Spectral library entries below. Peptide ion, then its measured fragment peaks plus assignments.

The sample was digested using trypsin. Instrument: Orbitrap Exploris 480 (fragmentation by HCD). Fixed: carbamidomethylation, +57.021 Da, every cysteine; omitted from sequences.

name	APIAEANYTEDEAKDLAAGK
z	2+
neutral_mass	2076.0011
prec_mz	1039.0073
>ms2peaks
1030.501	100 (parent-NH3++)
1247.609	93 (y12+)
482.260	86 (b5+)
282.180	79 (b3+)
275.171	74 (y3+)
169.097	73 (b2+)
353.217	65 (b4+)
1524.714	63 (y14+)
1595.754	56 (y15+)
346.208	56 (y4+)
553.296	56 (b6+)
204.134	56 (y2+)
898.421	54 (y17++)
1410.674	51 (y13+)
141.102	50 (a2+)
1030.012	41
459.291	38 (y5+)
1003.488	38 (y19++)
574.318	37 (y6+)
667.339	36 (b7+)
115.503	35
1146.562	35 (y11+)
1017.516	34 (y10+)
411.223	34 (PIAE internal)
830.402	33 (b8+)
902.493	33 (y9+)
773.451	27 (y8+)
1724.809	27 (y16+)
183.149	27 (PI-CO internal)
1725.787	27
702.414	23 (y7+)
115.447	23
454.265	23 (a5+)
1795.843	22 (y17+)
129.102	20 (y1-H2O+)
798.380	18 (y15++)
211.144	17 (PI internal)
325.222	17 (a4+)
115.558	17
525.302	17 (a6+)
$$$$
Conf.: 99%

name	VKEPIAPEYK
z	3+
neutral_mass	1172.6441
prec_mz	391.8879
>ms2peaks
499.335	100
536.271	72 (y4+)
669.441	56
268.639	53 (y4++)
270.181	52
129.102	49 (y1-H2O+)
310.176	45 (y2+)
607.308	25 (y5+)
290.184	25
227.102	23
171.113	22
250.170	20
147.113	19 (y1+)
565.273	17
556.381	15
149.023	14
567.350	13 (b5+)
306.713	12
421.206	12 (y3-H2O+)
383.190	12
199.180	12
454.274	12
305.699	12
371.241	12
496.271	11
428.251	10
228.169	10 (b2+)
120.081	10
357.219	10
136.075	9 (imm. Y)
491.259	9
335.224	9
115.087	9
110.071	9
612.418	9
439.218	9 (y3+)
278.693	9
390.164	9 (PEY internal)
130.086	8 (y1-NH3+)
379.209	8
$$$$
Conf.: 99%